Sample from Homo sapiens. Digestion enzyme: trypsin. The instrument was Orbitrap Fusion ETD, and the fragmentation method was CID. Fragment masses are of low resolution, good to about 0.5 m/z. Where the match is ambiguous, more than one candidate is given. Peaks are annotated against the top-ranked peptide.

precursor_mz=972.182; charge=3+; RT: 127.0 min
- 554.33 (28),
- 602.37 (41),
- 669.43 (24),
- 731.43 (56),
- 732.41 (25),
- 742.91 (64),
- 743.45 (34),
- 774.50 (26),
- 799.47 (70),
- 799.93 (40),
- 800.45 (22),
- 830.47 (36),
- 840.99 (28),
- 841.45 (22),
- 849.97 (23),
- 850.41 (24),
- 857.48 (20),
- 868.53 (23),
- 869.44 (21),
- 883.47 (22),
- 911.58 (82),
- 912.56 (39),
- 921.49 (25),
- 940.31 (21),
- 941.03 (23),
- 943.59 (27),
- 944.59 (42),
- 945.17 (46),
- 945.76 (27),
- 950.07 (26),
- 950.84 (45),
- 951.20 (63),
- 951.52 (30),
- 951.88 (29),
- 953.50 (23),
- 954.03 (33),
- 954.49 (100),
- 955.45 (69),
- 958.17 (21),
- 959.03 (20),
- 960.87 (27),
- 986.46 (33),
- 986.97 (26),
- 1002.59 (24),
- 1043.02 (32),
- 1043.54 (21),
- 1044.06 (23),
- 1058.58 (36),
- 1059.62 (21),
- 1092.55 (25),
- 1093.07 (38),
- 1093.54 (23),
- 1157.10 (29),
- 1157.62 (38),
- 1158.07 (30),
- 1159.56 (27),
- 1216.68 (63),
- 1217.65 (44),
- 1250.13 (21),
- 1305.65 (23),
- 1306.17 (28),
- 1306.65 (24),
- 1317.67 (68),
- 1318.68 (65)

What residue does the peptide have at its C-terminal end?
R = arginine.

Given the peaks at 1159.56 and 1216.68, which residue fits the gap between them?
Gap 57.12: glycine (G), residue mass 57.02.

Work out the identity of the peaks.
911.58 -> b5; 799.47 -> b11 2+; 1317.67 -> y11; 1318.68 -> y11 isotope; 742.91 -> b10 2+; 1216.68 -> y10; 731.43 -> y5; 1217.65 -> y10 isotope; 602.37 -> y4; 912.56 -> b5 isotope; 1093.07 -> b17 2+; 830.47 -> y6; 1058.58 -> y8; 986.46 -> b15 2+; 954.03 -> y16 2+; 1043.02 -> b16 2+; 1157.10 -> b18 2+; 840.99 -> b12-H2O 2+; 554.33 -> b7 2+; 1159.56 -> y9; 943.59 -> y7; 774.50 -> b4; 732.41 -> y5 isotope; 669.43 -> b9 2+; 1002.59 -> y17 2+; 849.97 -> b12 2+; 1059.62 -> y8 isotope; 1250.13 -> b19 2+

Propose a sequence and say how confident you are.
[iTRAQ8plex]-LQVEHPVTEM[Oxidation]ITGTDLVEWQLR 0.99

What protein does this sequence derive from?
Methylcrotonoyl-CoA carboxylase subunit alpha, mitochondrial (MCCC1, Q96RQ3), residues 340 to 361.

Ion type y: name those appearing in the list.
y4, y5, y6, y7, y8, y9, y10, y11, y16 and y17.

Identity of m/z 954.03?
The peak at m/z 954.03 comes from y16 2+, that is, the last 16 residues (VTEMITGTDLVEWQLR), charge 2+.